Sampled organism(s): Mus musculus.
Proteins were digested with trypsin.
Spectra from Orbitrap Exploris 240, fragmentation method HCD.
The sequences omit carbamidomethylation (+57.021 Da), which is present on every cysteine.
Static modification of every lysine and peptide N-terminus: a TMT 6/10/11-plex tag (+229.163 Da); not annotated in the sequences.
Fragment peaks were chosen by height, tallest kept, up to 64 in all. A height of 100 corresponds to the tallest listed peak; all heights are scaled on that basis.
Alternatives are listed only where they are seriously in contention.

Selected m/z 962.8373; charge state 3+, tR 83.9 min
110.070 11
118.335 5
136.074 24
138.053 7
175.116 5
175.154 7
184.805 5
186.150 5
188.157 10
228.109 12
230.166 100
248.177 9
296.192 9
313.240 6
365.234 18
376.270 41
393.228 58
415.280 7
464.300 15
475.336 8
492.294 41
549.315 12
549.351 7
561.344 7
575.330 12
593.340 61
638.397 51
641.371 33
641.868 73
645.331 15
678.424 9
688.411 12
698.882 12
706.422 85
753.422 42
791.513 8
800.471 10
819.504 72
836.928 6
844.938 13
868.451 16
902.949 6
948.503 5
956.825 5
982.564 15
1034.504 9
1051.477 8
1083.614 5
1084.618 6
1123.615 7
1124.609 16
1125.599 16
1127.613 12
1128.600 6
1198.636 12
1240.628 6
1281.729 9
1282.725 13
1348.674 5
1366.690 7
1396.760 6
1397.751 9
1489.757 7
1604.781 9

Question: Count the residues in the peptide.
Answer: 18 amino acid residues.

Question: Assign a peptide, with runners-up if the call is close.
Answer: YVTLIYTN(deam)YENGKN(deam)DYVK 85%; or YVTLIYTN(deam)YEN(deam)GKNDYVK 10%

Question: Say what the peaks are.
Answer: y1 (376.27) | y2 (475.34) | y3 (638.40) | y4 (753.42) | y5 (868.45) | y7 (1282.73) | y7++ (641.87) | y8 (1396.76) | y8++ (698.88) | y10++ (844.94) | y13++ (1034.50) | b1 (393.23) | b2 (492.29) | b3 (593.34) | b4 (706.42) | b5 (819.50) | b6 (982.56) | b7 (1083.61) | b8 (1198.64) | b11 (1604.78) | b3-H2O (575.33) | b4-H2O (688.41) | a1 (365.23) | a2 (464.30) | a4 (678.42) | a5 (791.51) | parent-H2O+++ (956.83) | internal GK (415.28) | internal GKN(deam)D (645.33) | immonium Y (136.07) | cleaved tag (230.17) | b7 M+1 (1084.62)

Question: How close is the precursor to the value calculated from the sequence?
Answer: m/z calculated: 962.8509. Resulting error: -14.1 ppm.

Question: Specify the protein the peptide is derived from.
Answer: Glutathione S-transferase P 1 (Gstp1, P19157), residues 104 to 121.